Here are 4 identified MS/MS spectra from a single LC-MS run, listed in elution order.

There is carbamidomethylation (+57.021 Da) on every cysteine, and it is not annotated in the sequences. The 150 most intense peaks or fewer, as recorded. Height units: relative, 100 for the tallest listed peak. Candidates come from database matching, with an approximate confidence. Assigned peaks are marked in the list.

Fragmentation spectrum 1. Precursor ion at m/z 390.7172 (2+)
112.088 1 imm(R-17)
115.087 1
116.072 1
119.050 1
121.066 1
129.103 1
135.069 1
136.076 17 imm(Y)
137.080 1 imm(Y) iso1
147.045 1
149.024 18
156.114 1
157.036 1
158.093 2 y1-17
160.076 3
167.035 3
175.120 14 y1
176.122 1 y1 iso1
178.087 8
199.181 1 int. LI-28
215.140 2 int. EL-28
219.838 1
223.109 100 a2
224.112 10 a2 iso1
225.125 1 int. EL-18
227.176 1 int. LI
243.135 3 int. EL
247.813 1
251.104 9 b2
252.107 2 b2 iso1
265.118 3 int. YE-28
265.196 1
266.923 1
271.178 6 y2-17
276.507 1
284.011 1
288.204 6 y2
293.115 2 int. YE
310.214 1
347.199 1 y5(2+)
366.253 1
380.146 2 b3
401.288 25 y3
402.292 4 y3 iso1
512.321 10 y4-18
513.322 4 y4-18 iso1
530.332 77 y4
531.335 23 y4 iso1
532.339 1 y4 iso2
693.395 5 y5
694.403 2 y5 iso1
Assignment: SYELIR - secure, 99%
Modifications: none | Calculated mass: 779.4178 Da | Explained intensity: 89% | Order not fixed by the main ion series: none

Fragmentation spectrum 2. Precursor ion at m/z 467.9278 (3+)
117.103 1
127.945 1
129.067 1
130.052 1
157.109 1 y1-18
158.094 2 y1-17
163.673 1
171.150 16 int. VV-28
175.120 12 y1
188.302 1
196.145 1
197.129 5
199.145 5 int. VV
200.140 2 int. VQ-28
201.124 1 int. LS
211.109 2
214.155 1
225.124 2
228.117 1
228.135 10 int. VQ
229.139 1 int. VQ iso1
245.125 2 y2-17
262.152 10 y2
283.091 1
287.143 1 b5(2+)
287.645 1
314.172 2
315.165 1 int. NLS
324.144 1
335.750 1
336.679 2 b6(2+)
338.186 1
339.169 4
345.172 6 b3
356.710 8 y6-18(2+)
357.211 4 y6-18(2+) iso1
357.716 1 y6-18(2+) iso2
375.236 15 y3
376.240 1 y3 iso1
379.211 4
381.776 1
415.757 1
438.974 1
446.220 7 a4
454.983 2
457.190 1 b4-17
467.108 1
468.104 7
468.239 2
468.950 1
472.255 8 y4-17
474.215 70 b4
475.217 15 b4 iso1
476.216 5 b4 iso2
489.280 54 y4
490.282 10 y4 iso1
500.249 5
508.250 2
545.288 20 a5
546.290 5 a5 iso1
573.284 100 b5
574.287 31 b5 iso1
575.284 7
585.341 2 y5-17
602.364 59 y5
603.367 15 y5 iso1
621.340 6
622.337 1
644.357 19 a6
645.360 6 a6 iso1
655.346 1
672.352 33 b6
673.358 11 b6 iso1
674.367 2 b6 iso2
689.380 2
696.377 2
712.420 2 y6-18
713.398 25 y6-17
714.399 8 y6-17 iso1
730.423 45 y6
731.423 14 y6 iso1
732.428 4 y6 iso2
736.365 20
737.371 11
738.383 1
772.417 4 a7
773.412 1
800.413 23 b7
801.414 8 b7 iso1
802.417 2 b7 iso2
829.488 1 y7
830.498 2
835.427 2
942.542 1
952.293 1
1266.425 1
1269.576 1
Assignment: RGMEVVQLNLSR - secure, 99%
Modifications: none | Calculated mass: 1400.7558 Da | Explained intensity: 86% | Order not fixed by the main ion series: R1-M3

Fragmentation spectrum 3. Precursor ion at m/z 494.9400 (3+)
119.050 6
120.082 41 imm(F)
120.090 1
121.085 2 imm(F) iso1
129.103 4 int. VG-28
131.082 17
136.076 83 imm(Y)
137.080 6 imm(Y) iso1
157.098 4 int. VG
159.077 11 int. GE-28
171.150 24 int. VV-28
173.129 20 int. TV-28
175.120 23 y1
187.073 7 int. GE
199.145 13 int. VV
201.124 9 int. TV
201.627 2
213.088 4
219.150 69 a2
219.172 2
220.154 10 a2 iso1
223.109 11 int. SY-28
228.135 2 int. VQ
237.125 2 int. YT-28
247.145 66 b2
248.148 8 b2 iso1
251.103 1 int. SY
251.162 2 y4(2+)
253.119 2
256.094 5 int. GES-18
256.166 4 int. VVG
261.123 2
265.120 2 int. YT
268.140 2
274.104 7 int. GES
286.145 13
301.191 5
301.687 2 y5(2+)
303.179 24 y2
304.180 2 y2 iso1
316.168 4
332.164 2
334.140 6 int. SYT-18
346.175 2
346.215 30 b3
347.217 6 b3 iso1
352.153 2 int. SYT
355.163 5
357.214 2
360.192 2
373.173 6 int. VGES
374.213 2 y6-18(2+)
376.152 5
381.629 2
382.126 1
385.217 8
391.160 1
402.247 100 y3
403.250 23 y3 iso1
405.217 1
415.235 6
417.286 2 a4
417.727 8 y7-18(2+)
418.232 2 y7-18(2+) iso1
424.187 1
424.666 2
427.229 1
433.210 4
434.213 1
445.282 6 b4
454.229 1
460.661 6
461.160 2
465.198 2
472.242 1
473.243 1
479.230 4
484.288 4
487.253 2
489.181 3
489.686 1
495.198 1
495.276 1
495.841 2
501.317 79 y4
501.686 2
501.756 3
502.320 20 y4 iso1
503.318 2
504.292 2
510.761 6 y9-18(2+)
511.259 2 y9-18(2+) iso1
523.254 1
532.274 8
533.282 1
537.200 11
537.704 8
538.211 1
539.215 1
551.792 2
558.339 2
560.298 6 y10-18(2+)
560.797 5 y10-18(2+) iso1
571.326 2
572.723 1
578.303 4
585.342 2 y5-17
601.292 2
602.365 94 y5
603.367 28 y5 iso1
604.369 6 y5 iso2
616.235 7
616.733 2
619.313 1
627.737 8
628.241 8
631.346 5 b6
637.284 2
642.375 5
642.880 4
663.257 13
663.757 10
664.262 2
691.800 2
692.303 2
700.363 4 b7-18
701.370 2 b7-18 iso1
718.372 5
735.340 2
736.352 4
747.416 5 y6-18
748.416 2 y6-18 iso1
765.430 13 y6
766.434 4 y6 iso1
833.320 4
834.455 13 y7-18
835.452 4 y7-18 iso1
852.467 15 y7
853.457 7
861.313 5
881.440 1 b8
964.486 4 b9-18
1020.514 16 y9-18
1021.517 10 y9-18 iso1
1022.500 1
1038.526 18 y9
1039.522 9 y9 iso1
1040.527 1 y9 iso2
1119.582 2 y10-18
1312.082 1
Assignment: VFVVGESYTVVQR - secure, 99%
Modifications: none | Calculated mass: 1481.7878 Da | Explained intensity: 78% | Order not fixed by the main ion series: V1-F2, G5-E6

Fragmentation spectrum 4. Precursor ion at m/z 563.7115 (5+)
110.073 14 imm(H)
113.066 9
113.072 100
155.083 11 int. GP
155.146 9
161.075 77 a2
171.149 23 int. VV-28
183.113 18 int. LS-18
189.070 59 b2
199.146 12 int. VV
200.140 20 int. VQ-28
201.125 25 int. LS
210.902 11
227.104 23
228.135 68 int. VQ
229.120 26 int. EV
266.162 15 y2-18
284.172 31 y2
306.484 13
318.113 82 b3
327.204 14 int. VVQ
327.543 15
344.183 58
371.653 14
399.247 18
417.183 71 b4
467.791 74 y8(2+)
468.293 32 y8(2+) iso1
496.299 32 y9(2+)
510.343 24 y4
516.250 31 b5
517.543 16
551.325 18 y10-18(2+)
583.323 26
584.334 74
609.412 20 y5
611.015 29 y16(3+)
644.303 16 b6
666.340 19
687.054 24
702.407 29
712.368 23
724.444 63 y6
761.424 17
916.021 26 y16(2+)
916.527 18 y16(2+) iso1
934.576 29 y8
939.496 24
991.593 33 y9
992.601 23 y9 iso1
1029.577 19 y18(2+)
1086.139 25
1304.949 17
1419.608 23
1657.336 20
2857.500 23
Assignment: GMEVVQLNLSRPIEEQGPLDVIIHK - secure, 99%
Modifications: none | Calculated mass: 2813.5109 Da | Explained intensity: 63% | Order not fixed by the main ion series: G1-M2, N8-L9, S10-Q16, P18-L19, H24-K25

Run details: The sample comes from Homo sapiens. Protease for the digest: trypsin. The spectra were recorded with HCD fragmentation.